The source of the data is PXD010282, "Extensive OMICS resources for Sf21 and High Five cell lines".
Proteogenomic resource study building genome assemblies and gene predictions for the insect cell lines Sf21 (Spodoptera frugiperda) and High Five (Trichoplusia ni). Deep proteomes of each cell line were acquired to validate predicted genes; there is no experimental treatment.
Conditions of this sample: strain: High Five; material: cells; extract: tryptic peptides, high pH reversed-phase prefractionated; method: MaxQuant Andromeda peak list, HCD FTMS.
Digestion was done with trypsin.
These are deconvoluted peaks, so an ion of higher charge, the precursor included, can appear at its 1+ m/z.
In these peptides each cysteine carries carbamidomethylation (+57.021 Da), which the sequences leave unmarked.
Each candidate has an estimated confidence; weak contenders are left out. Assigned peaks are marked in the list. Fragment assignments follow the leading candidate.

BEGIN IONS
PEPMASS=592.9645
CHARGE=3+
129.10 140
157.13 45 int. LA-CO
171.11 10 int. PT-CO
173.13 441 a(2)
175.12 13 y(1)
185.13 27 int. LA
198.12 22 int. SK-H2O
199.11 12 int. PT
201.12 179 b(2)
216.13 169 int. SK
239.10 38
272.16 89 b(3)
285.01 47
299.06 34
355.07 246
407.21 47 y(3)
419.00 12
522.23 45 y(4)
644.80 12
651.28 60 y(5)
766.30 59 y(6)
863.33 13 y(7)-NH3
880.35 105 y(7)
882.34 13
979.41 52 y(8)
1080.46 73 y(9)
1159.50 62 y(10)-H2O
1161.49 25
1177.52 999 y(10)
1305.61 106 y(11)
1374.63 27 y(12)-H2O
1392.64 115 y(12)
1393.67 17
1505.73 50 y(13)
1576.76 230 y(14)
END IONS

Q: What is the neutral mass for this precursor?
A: 1775.872 Da [(m/z − 1.00728) × 3].

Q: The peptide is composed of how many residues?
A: Peptide length = 16 residues.

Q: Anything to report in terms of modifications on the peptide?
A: No, none.

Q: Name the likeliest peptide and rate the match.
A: SLAISKPTVNDEDMTR
Match confidence: 99%